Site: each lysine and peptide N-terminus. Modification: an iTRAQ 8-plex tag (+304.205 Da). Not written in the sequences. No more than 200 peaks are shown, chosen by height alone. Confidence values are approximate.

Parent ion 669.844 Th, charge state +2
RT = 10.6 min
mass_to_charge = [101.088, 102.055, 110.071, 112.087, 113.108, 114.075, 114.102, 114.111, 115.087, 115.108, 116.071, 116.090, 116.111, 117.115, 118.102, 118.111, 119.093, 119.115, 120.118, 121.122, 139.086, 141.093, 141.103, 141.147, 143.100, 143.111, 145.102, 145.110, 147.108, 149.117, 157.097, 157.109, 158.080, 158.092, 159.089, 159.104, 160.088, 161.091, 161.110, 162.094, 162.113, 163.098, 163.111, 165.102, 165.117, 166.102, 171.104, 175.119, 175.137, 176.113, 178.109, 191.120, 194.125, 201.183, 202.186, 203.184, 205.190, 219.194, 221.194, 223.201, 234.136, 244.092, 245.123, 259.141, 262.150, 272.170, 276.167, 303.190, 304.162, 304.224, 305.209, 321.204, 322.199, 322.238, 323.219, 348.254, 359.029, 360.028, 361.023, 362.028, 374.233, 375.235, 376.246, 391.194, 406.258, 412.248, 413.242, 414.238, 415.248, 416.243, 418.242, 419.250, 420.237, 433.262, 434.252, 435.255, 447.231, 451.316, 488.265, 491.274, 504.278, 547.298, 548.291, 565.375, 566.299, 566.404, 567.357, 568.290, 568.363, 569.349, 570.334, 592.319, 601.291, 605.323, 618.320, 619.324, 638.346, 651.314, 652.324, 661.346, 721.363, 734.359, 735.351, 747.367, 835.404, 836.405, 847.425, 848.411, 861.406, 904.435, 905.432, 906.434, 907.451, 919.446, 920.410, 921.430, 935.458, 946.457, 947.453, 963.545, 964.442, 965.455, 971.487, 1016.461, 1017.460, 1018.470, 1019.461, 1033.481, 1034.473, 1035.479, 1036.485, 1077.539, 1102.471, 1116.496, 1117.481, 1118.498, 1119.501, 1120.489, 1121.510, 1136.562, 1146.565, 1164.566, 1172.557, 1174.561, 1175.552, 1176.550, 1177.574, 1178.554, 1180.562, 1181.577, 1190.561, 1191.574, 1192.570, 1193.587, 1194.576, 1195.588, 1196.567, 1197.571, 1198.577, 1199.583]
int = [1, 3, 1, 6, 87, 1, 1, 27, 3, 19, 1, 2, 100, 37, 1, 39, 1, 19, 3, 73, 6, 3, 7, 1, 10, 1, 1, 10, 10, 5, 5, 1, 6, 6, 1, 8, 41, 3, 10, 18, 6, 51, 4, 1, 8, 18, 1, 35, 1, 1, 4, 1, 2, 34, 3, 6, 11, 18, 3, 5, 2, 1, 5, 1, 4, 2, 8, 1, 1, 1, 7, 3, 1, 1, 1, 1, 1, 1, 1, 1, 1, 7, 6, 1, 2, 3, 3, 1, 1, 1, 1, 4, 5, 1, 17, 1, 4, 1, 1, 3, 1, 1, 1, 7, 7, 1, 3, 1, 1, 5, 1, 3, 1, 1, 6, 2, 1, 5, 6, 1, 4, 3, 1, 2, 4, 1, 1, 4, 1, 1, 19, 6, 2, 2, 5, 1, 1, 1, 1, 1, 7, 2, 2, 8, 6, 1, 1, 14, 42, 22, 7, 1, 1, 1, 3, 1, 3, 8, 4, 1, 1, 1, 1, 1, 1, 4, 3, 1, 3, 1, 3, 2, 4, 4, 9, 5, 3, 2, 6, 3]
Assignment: EGTENELSR
Conf.: 99%
Could also be: nothing close
Molecular formula: C47[13C]7H91N16[15N]O22
Theoretical neutral mass: 1337.6730 Da
Cleavages seen: 8 of 8
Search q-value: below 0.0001
Observed mass: 1337.673 Da
Residues the ladder does not order: none
Annotation:
102.055 imm(E)
112.087 imm(R-NH3)
113.108 tag reporter
114.102 tag reporter
114.111 tag reporter
115.108 tag reporter
116.111 tag reporter
117.115 tag reporter
118.102 tag reporter
118.111 tag reporter
119.115 tag reporter
120.118 tag reporter
121.122 tag reporter
157.109 y1-H2O
158.092 y1-NH3
175.119 y1
245.123 y2-NH3
262.150 y2
375.235 y3
406.258 a1
434.252 b1
435.255 b1 isotope
491.274 b2
504.278 y4
592.319 b3
601.291 y5-NH3
618.320 y5
619.324 y5 isotope
721.363 b4
747.367 y6
835.404 b5
836.405 b5 isotope
848.411 y7
905.432 y8
906.434 y8 isotope
946.457 b6-H2O
947.453 b6-H2O isotope
964.442 b6
1077.539 b7
1146.565 b8-H2O
1164.566 b8

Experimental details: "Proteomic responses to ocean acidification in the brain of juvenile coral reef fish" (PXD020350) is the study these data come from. Source organism: Acanthochromis polyacanthus. Sample conditions: material: whole brain; time: juvenile, 5 weeks old; extract: protein, tryptic peptides, SCX fractionated; mixed channels: control and elevated CO2 (short-term, long-term, inter-generational) for sensitive and tolerant parental phenotypes. Protein digestion was performed with trypsin. Acquisition instrument: Q Exactive HF.